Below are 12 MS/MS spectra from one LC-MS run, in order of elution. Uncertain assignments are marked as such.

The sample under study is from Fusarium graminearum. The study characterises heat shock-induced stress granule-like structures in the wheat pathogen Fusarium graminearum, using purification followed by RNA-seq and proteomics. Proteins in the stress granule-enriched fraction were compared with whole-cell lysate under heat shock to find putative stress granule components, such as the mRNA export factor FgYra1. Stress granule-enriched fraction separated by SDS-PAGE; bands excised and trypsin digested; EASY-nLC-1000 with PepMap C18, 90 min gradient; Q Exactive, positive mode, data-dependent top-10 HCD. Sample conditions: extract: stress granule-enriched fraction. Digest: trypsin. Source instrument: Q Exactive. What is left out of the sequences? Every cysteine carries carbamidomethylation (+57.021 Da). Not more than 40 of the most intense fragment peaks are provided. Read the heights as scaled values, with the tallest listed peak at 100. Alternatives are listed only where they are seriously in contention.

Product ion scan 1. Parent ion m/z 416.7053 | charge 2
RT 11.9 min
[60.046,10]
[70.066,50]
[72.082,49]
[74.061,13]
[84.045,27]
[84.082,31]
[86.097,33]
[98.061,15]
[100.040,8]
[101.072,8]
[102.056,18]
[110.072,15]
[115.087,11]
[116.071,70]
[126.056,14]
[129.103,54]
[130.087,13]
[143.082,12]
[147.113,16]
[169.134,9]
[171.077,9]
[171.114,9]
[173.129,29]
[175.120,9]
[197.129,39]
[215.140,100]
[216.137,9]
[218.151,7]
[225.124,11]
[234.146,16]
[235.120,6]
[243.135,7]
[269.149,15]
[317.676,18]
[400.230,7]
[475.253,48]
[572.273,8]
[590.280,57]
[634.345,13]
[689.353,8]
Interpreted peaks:
147.113: y1 +K
218.151: y2 +A
475.253: y4 +QE
590.280: y5 +D
243.135: b2 +IE
129.103: y1-H2O
130.087: y1-NH3
572.273: y5-H2O
225.124: b2-H2O
215.140: a2
84.045: E-H2O immonium
84.082: K-NH3 immonium
86.097: L/I immonium
101.072: Q immonium
102.056: E immonium
Possible identities: {"IEDQEAK": 0.75}

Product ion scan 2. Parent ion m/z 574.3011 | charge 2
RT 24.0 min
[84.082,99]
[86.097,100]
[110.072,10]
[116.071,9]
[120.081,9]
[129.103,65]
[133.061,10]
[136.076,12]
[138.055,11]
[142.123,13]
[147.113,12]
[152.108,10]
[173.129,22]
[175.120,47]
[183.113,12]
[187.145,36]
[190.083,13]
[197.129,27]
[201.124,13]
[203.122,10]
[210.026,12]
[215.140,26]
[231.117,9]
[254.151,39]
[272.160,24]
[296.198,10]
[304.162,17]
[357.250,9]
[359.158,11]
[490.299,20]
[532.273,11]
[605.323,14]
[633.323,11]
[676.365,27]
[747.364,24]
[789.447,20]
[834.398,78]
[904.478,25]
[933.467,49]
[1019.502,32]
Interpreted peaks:
175.120: y1 +R
490.299: y4 +TTL
605.323: y5 +D
676.365: y6 +A
789.447: y7 +L
904.478: y8 +D
1019.502: y9 +D
359.158: b3 +KDD
84.082: K-NH3 immonium
86.097: L/I immonium
Possible identities: {"KDDLADTTLR": 0.99}

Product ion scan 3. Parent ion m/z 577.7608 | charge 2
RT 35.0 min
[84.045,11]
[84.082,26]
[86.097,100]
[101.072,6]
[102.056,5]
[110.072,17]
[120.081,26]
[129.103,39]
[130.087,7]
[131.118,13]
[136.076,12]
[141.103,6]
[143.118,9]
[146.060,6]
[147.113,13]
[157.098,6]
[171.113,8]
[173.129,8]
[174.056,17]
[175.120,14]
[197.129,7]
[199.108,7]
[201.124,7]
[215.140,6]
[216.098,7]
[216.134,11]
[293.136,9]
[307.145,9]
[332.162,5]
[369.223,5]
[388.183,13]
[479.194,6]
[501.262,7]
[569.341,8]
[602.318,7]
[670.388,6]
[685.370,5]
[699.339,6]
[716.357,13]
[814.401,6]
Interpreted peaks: none made
Possible identities: not identified

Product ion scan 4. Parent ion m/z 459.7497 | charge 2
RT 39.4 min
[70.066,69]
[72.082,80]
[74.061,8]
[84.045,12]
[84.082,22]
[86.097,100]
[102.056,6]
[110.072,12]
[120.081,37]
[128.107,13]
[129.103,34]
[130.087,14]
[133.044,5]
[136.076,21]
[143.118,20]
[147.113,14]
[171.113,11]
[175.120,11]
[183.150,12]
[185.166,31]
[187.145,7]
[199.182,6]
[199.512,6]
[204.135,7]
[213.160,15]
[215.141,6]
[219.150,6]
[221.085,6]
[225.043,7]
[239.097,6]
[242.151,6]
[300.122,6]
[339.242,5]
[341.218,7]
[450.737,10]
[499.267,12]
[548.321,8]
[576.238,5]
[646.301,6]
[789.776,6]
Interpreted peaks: none made
Possible identities: none found

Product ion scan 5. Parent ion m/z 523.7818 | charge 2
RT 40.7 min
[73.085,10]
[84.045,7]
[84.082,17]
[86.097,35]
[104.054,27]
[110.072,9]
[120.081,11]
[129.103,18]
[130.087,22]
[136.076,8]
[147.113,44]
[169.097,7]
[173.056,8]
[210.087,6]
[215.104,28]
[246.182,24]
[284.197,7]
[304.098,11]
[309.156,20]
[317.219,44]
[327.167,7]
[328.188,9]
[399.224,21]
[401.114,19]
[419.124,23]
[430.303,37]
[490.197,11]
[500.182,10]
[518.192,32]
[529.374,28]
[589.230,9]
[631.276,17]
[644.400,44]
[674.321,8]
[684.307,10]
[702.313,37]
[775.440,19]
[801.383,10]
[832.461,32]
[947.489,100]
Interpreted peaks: none made
Possible identities: no peptide assigned

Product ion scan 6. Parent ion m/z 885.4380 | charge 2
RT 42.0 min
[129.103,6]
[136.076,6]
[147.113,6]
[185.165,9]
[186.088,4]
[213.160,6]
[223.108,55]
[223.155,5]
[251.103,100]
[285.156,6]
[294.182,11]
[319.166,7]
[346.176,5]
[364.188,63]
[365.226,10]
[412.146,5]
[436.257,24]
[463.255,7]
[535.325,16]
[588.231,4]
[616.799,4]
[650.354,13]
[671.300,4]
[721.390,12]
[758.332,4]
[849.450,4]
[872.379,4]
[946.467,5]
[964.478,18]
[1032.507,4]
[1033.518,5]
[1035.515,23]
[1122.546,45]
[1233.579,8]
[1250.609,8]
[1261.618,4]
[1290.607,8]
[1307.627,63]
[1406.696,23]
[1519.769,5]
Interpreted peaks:
147.113: y1 +K
1406.696: y12
1519.769: y13 +L
251.103: b2 +YS
364.188: b3 +L
129.103: y1-H2O
346.176: b3-H2O
223.108: a2
136.076: Y immonium
Possible identities: {"YSLNKFESTSELHSK": 0.30}

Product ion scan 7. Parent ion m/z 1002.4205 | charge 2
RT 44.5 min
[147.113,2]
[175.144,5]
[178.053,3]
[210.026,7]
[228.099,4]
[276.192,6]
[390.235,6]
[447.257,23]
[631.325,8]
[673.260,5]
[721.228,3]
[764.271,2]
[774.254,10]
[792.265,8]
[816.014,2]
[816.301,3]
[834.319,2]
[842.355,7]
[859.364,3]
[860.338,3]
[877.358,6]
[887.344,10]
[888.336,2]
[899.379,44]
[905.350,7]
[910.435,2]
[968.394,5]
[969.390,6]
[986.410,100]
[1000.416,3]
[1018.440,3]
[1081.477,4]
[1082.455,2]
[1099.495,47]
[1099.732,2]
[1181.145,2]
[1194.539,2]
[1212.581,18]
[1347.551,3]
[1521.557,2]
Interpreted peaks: none made
Possible identities: no confident match

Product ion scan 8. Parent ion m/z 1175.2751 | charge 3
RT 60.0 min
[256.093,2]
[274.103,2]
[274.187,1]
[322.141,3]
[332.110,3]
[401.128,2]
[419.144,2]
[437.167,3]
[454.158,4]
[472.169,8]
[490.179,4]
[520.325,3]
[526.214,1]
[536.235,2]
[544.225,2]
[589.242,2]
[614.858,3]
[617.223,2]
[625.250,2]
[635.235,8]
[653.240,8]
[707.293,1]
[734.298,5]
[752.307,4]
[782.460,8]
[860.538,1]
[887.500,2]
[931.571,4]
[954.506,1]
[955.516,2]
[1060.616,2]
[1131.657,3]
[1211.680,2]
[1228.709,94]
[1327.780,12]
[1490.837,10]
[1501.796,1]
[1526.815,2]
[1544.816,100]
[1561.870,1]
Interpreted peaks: none made
Possible identities: unknown

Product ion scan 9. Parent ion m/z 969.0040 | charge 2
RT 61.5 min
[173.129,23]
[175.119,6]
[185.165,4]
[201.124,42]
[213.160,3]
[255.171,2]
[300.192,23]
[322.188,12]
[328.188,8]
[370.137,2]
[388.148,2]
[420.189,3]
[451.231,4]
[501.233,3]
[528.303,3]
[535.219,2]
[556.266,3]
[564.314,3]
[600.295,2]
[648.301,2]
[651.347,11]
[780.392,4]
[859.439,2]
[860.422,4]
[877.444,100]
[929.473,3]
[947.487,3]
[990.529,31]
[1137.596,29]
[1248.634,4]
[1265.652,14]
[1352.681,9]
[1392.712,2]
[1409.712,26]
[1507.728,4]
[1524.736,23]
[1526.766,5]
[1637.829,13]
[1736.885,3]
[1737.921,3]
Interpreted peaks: none made
Possible identities: unidentified

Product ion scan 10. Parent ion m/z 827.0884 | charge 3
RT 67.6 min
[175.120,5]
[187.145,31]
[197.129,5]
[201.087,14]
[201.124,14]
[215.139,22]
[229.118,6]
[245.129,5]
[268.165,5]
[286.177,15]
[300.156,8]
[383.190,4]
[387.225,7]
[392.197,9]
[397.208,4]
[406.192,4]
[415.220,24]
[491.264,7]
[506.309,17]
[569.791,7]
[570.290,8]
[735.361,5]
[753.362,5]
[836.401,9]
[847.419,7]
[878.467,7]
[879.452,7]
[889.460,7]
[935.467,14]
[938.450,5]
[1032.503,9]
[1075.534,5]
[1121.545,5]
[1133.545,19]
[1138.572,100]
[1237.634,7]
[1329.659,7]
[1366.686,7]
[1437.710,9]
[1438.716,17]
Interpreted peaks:
175.120: y1 +R
847.419: y7
1032.503: y9 +GQ
1133.545: y10 +T
1329.659: y12 +PV
938.450: y17++
Possible identities: {"IVPFFVFDGQPVTGQDDITLDR": 0.90}
Probable co-eluting peptide: TIAEVPYWADALFR (2+, m/z 826.43): b2 215.139, b3 286.177, b4 415.220, y4 506.309, y9 1138.572, y10 1237.634, y11 1366.686

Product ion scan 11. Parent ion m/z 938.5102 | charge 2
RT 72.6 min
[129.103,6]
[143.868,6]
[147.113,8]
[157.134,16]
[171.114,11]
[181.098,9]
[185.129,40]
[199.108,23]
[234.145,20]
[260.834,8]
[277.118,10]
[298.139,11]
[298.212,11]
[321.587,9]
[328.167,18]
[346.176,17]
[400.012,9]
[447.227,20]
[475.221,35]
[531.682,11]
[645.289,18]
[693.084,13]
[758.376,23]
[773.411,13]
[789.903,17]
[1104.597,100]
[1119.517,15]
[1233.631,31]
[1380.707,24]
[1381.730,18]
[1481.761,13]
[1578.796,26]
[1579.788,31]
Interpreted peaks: none made
Possible identities: unassigned

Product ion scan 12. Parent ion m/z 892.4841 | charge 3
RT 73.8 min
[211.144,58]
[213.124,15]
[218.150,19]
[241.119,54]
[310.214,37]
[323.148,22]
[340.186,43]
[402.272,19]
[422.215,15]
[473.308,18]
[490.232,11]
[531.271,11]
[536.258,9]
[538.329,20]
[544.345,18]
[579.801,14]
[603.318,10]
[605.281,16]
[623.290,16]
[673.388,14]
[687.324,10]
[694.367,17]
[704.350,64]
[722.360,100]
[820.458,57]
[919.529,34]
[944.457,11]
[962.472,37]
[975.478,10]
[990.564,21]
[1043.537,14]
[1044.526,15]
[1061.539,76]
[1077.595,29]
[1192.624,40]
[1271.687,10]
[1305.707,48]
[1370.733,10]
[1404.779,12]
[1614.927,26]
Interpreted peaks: none made
Possible identities: no reliable match